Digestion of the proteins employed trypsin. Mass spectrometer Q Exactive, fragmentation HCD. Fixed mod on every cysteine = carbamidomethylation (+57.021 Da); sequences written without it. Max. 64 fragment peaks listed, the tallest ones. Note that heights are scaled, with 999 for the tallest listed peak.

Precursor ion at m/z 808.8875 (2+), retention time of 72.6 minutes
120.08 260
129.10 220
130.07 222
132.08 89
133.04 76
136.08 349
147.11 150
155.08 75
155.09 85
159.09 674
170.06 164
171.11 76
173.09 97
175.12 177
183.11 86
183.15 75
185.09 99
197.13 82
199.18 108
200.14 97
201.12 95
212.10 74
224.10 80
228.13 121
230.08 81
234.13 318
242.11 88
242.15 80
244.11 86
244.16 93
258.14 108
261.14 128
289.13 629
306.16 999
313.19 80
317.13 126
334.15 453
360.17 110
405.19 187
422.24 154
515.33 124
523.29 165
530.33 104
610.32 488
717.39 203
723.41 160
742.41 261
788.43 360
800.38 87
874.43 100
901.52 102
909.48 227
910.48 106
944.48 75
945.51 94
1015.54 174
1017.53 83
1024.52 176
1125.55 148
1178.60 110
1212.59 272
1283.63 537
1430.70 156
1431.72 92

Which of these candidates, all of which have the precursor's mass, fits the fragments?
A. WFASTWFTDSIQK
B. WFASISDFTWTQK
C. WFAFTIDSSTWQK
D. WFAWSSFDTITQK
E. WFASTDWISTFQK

Answer: E
Match counts for b and y ions: 8 for A, 7 for B, 6 for C, 6 for D and 13 for E.

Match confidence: 99%
Ions assigned: 120.08 [imm F] | 129.10 [y1-H2O+] | 147.11 [y1+] | 159.09 [imm W] | 183.11 [int. IS-H2O] | 201.12 [int. IS] | 258.14 [y2-NH3+] | 306.16 [a2+] | 334.15 [b2+] | 405.19 [b3+] | 422.24 [y3+] | 523.29 [y4+] | 610.32 [y5+] | 723.41 [y6+] | 800.38 [p-NH3++] | 909.48 [y7+] | 1024.52 [y8+] | 1125.55 [y9+] | 1212.59 [y10+] | 1283.63 [y11+] | 1430.70 [y12+]